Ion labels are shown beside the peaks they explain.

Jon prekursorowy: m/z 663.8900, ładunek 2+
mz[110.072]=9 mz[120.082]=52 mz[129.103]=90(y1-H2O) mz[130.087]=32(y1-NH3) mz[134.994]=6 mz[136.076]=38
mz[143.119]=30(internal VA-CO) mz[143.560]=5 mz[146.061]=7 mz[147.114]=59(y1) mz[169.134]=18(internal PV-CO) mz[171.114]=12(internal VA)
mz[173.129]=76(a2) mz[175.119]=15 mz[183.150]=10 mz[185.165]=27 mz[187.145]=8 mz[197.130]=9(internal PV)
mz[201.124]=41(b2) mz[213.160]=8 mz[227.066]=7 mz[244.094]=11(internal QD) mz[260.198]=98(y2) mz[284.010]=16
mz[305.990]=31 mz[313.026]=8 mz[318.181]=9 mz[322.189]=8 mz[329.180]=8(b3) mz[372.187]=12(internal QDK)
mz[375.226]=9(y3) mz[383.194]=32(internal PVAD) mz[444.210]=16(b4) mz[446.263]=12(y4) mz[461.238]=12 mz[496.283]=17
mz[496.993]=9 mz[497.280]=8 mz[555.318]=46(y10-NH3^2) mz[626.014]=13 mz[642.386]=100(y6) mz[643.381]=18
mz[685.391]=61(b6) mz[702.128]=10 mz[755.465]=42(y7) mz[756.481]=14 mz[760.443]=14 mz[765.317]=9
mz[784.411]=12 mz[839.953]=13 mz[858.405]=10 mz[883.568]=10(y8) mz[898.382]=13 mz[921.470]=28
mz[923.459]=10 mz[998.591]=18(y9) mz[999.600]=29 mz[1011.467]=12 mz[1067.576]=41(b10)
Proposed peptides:
- SLQDKLPVADIK - near certain, 99%
Modifications: none | Precursor mass error: +7.5 ppm | Matched intensity: 63% | Cleavages seen: 9 of 11 | From protein: Engulfment and cell motility protein 1 (ELMO1, Q92556) | Residues: 603-614 | Organism: Homo sapiens

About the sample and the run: Sample species: Homo sapiens. Fragmented using HCD.